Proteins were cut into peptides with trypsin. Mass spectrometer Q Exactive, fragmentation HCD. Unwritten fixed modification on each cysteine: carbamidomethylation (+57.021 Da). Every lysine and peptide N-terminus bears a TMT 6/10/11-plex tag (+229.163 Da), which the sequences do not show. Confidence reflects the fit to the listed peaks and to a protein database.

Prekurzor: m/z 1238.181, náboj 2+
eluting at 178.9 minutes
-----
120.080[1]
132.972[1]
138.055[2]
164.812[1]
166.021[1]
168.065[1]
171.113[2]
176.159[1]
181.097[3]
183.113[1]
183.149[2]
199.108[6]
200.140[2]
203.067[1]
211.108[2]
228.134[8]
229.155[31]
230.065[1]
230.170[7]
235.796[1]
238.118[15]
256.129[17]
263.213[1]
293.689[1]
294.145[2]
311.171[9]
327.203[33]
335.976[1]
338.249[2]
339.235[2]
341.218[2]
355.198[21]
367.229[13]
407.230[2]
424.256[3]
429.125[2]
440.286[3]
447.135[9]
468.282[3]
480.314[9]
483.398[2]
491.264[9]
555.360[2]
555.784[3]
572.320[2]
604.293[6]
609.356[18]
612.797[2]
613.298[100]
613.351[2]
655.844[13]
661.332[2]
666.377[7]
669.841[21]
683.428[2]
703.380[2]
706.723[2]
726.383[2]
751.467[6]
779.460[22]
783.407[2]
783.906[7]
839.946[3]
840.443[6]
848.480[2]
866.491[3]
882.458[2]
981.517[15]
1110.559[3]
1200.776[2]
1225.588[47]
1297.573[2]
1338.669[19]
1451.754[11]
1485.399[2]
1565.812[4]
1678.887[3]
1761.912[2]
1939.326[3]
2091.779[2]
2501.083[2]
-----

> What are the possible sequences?
1. HLEGISDEDIINITLPTGVPI	0.99

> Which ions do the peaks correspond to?
b9+ 1225.588
y2+ 229.155
b5+ 779.460
internal PTGV 355.198
b10++ 669.841
b10+ 1338.669
b3+ 609.356
internal PTG 256.129
internal PTG-H2O 238.118
b7+ 981.517
b1+ 367.229
b11+ 1451.754
b2+ 480.314
internal SDED 447.135
internal IN 228.134
intact tag 230.170
b4+ 666.377
b13++ 13C 840.443
a5+ 751.467
internal PT 199.108
b12+ 1565.812
b13++ 839.946
b8+ 1110.559
b6+ 866.491
internal PT-H2O 181.097
b13+ 1678.887
y5-H2O+ 468.282
internal GI 171.113
b11++ 726.383
b6-H2O+ 848.480
b14-H2O+ 1761.912
internal IN-CO 200.140
b12++ 783.407
a1+ 339.235
internal IIN 341.218
internal SD 203.067

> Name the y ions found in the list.
y2.

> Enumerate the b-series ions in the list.
b1, b2, b3, b4, b5, b6, b7, b8, b9, b10, b11, b12 and b13.